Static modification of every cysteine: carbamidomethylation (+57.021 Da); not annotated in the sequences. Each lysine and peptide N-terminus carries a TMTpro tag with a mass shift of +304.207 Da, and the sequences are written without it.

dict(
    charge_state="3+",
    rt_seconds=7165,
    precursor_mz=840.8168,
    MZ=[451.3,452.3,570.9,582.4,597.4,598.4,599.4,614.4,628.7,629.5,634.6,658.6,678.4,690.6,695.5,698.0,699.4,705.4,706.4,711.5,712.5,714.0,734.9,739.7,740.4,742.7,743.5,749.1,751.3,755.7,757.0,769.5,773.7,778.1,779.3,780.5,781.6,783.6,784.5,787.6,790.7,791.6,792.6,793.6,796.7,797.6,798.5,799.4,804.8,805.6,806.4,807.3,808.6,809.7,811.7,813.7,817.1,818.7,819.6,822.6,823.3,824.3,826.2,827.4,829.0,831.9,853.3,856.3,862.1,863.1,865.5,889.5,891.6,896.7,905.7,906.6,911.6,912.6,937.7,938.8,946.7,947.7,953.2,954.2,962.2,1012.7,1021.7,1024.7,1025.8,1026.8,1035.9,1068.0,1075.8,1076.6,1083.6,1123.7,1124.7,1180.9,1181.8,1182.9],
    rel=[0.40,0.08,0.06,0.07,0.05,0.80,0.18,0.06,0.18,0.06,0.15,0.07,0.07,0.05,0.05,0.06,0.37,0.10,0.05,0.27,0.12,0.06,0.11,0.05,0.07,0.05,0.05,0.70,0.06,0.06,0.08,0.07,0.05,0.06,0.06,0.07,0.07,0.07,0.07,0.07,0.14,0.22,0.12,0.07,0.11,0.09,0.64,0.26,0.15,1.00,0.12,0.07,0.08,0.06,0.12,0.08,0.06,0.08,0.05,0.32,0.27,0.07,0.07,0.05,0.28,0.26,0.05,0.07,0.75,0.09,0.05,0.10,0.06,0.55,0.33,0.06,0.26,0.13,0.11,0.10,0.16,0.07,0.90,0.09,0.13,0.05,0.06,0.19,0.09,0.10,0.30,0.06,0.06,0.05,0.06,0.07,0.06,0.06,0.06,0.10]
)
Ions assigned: {"451.3": "y1 +K", "598.4": "y2 +F", "711.5": "y3 +L", "798.5": "y4 +S", "911.6": "y5 +I", "1024.7": "y6 +L", "1123.7": "y7 +V", "705.4": "b4", "889.5": "b6 +LA", "946.7": "b7 +G", "1083.6": "b8 +H", "570.9": "b9 2+ +G", "699.4": "b11 2+ +QE", "749.1": "b12 2+ +V", "805.6": "b13 2+ +L", "862.1": "b14 2+ +I", "905.7": "b15 2+ +S", "962.2": "b16 2+ +L", "1035.9": "b17 2+ +F", "780.5": "y4-H2O", "896.7": "b15-H2O 2+", "953.2": "b16-H2O 2+", "1026.8": "b17-H2O 2+", "452.3": "y1 isotope", "599.4": "y2 isotope", "706.4": "b4 isotope", "712.5": "y3 isotope", "799.4": "y4 isotope", "912.6": "y5 isotope", "947.7": "b7 isotope", "1025.8": "y6 isotope", "1124.7": "y7 isotope"}
Ranked matches:
* VEGDLAGHGQEVLISLFK [0.99]
Modifications: only the fixed ones
Molecular formula: C102[13C]14H188N24[15N]4O33
Monoisotopic mass: 2519.4245 Da
Cleavages seen: 12 of 17
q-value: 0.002
From protein: Myoglobin (Mb, Q9QZ76)
Protein positions: 18-35
Taxon: Rattus norvegicus
Measured neutral mass: 2519.429 Da

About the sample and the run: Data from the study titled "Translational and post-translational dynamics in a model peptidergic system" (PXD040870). The sample comes from Rattus norvegicus. Recorded for this sample: strain: Sprague Dawley; material: supraoptic nucleus (neuronal cell bodies); group: treatments mixed within TMT plex: control and 48 h water deprivation; fraction: 12. Digestion was done with trypsin. Setup: Orbitrap Fusion Lumos, CID. Expect fragment mass errors of up to 0.5 m/z.